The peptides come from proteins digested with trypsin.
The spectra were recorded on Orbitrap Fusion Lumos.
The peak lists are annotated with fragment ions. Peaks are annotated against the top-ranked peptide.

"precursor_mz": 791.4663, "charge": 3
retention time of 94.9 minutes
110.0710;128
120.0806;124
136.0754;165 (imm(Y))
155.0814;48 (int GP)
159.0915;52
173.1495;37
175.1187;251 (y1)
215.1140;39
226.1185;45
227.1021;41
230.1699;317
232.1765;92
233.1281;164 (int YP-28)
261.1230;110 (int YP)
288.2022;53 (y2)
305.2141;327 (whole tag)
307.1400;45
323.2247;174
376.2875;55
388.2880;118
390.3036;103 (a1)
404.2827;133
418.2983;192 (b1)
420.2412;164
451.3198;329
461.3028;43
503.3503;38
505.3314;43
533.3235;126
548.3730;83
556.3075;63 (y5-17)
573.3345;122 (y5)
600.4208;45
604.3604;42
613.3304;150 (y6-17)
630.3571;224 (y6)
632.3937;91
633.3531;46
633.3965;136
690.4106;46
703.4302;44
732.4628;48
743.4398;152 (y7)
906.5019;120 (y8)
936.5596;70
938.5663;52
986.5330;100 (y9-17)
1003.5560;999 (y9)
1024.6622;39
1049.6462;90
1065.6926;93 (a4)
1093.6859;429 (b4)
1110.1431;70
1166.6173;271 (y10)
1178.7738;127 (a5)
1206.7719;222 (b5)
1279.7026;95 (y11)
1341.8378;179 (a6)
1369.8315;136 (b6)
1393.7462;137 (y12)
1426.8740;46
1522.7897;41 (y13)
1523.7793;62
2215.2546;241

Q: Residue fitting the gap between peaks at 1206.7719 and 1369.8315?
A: A gap of 163.0596 fits tyrosine (Y), residue mass 163.0633.

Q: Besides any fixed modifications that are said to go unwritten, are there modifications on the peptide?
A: Yes, a TMTpro tag on the N-terminus and a TMTpro tag on K2.

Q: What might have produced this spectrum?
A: (+304.21)-LK(+304.21)ENLYPYLGPSTLR
Estimated confidence: almost certain
Close rivals: n/a

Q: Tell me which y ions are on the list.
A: y1, y2, y5, y6, y7, y8, y9, y10, y11, y12 and y13.

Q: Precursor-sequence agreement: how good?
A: From the calculated m/z, 791.4660, an error of +0.4 ppm follows.

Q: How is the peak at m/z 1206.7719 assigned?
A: Assignment for m/z 1206.7719: b5, i.e. the first 5 residues (LKENL), charge 1+.

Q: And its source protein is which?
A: Vacuolar protein sorting-associated protein 45 (Vps45, P97390), residues 482 to 496.